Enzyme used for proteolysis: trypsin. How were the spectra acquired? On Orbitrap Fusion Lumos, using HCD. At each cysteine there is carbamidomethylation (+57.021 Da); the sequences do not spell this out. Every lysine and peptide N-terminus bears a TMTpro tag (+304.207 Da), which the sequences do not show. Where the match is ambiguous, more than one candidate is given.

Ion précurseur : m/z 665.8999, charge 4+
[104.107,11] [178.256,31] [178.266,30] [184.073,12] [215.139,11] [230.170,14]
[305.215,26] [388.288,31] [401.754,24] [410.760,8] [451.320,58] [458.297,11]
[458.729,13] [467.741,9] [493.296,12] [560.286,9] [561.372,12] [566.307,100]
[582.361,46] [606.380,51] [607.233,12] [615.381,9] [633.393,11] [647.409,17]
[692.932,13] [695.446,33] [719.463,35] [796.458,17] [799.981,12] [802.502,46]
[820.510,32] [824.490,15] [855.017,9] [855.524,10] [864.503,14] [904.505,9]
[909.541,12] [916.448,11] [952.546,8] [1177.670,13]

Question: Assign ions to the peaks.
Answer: 451.320 -> y1, 606.380 -> b3, 582.361 -> y2, 802.502 -> b5-H2O, 719.463 -> b4, 695.446 -> y3, 820.510 -> b5, 305.215 -> whole tag, 647.409 -> internal DVK, 824.490 -> y4, 864.503 -> y9 2+, 692.932 -> y6 2+, 1177.670 -> b8, 493.296 -> b2, 799.981 -> y8 2+, 561.372 -> internal KQ, 215.139 -> internal LT, 855.524 -> b10 2+ iso1, 855.017 -> b10 2+, 952.546 -> y5

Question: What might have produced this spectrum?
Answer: TSLLTLEDVKQELMK [very high]

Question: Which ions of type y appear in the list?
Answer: y1, y2, y3, y4, y5, y6, y8 and y9.

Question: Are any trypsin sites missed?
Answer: The chain stayed uncut after K10, which makes 1.

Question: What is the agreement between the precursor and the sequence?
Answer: That is an error of +2.0 ppm, since the calculated m/z is 665.8986.

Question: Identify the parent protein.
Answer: ATP-dependent RNA helicase DHX29 (Dhx29, Q6PGC1), residues 1168 to 1182.